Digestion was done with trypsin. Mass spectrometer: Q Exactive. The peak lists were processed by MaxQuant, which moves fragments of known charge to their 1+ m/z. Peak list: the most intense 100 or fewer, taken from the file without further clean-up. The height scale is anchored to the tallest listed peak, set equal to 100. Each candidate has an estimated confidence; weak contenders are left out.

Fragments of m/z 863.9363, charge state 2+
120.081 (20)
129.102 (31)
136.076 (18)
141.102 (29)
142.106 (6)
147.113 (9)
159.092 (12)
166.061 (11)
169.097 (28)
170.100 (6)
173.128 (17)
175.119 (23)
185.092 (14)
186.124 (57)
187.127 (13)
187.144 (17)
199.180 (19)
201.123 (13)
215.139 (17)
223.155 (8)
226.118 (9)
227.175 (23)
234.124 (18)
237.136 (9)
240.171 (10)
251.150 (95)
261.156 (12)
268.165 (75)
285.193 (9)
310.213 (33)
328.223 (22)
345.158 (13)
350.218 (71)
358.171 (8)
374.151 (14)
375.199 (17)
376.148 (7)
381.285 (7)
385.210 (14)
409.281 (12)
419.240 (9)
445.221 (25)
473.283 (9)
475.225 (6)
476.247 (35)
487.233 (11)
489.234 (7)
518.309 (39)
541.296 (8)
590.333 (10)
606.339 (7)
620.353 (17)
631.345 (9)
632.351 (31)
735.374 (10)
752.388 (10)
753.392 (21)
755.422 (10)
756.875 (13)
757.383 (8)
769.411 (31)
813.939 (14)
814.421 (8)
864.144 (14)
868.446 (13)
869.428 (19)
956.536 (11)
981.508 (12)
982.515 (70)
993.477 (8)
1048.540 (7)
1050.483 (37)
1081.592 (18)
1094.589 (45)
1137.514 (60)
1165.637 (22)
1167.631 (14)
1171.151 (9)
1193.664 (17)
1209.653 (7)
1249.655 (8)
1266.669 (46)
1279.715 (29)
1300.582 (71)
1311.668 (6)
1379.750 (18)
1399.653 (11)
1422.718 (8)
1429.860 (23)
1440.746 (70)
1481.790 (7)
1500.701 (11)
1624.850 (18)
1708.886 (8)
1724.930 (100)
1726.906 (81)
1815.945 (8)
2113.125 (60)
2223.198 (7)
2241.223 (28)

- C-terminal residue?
  That is arginine (R).

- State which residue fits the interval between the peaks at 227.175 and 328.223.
  Peak-to-peak difference 101.048; matches threonine (T), residue mass 101.048.

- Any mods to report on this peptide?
  Modifications to report: none.

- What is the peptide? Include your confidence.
  LLTVYSGEEDFGLQR
Estimated confidence: secure

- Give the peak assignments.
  [(120.081, "imm F"), (136.076, "imm Y"), (175.119, "y1"), (199.180, "a2"), (227.175, "b2"), (310.213, "b3-H2O"), (328.223, "b3"), (409.281, "b4-H2O"), (473.283, "y4"), (620.353, "y5"), (735.374, "y6"), (993.477, "y8"), (1050.483, "y9"), (1137.514, "y10"), (1300.582, "y11"), (1399.653, "y12"), (1500.701, "y13")]

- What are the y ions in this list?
  y1, y4, y5, y6, y8, y9, y10, y11, y12 and y13.

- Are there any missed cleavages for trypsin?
  No site was missed.

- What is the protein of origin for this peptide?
  Protein unc-45 homolog B (NEMVEDRAFT_v1g146974, A7T5P6), residues 78 to 92.